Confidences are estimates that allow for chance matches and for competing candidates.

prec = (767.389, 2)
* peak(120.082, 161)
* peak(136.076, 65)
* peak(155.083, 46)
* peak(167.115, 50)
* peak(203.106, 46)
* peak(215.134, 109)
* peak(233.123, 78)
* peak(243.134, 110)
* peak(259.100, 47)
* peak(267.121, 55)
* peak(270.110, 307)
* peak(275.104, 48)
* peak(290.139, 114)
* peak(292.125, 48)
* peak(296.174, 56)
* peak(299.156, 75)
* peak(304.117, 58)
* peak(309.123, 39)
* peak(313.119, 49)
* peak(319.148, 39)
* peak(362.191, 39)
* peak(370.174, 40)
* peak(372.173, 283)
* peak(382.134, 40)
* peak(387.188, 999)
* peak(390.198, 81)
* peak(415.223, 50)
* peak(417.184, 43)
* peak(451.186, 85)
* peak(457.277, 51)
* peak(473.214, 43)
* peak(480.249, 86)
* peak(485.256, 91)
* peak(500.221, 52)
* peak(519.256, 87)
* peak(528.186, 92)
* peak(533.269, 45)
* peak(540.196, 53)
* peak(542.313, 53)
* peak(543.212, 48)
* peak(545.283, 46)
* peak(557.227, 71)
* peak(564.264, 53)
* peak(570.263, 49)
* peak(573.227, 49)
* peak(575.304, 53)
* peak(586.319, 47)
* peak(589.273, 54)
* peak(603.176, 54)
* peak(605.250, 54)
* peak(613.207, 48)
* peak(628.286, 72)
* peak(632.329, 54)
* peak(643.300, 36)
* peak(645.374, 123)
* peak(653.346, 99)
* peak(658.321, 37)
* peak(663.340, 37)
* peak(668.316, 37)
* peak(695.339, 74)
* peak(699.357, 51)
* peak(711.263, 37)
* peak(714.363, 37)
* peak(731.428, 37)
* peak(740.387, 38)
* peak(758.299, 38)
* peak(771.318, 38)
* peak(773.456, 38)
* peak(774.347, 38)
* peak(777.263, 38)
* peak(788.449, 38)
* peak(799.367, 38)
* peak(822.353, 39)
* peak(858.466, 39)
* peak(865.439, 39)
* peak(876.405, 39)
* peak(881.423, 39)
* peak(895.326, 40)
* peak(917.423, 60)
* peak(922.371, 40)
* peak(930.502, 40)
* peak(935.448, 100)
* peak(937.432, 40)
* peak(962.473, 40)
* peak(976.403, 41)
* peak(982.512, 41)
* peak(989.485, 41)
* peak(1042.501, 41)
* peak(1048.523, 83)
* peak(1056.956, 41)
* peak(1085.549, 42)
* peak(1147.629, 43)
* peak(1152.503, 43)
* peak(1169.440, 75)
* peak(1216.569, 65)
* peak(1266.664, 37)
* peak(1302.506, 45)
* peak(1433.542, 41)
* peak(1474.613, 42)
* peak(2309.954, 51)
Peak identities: y3 +GDV at 290.139; y4 +P at 387.188; y7 +DLV at 714.363; b2 +IE at 243.134; b3 +E at 372.173; b4 +I at 485.256; b5 +F at 632.329; b8 +STD at 935.448; b9 +L at 1048.523; b8-H2O at 917.423; internal PGD at 270.110; internal FSTD at 451.186; immonium F at 120.082
Putative peptide: IEEIFSTDLVPGDV [99%]
Mods: none | Formula: C69H108N14O25 | Protein match: Polyamine-transporting ATPase 13A3 (ATP13A3, Q9H7F0) | Protein positions: 281-294 | Residues whose order the peaks leave open: I1-E2, S6-T7, G12-V14

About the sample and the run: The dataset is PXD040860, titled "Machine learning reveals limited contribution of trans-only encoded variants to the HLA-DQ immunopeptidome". Organism of origin: Homo sapiens. Recorded for this sample: run type: fraction series; strain: IHW09093; material: HLA-homozygous B lymphoblastoid cells; medium: RPMI with 15% fetal bovine serum and sodium pyruvate; extract: HLA-DQ-bound peptides (SPVL3 antibody affinity eluate); fraction: RP-HPLC fraction 25. No protease was added before measurement. Mass spectrometer: TripleTOF 5600.